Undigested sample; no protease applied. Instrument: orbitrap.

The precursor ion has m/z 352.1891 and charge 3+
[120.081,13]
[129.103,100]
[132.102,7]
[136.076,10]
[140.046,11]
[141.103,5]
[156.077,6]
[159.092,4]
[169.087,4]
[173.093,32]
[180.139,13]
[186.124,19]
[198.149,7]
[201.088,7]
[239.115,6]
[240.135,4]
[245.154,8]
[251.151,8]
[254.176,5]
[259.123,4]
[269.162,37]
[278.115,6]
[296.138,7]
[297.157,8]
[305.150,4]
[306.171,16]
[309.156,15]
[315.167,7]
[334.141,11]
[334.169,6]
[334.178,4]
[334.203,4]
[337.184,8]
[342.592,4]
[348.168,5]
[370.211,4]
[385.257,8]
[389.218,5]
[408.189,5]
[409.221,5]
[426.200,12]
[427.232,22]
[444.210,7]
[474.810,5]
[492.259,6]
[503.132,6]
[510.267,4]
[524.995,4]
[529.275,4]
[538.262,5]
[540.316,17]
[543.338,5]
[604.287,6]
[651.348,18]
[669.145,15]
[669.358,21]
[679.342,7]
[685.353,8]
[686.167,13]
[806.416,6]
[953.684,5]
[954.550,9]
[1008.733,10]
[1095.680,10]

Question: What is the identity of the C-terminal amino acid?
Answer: Leucine or isoleucine (L/I).

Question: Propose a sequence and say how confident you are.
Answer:
  AEGKELGTHL (confident, 99%)

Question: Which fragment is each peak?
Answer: 132.102: y1, 173.093: a2, 201.088: b2, 251.151: y2-H2O, 269.162: y2, 296.138: internal GTH, 297.157: internal EGK-H2O, 315.167: internal EGK, 334.178: b7-H2O^2, 370.211: y3, 409.221: y4-H2O, 427.232: y4, 444.210: internal EGKE, 492.259: y9^2, 540.316: y5, 651.348: y6-H2O, 669.358: y6, 685.353: b7

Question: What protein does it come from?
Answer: Rho GTPase-activating protein 31 (ARHGAP31, Q2M1Z3), residues 1041 to 1050.

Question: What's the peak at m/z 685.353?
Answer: Identity of m/z 685.353: b7 - the first 7 residues (AEGKELG), charge 1+.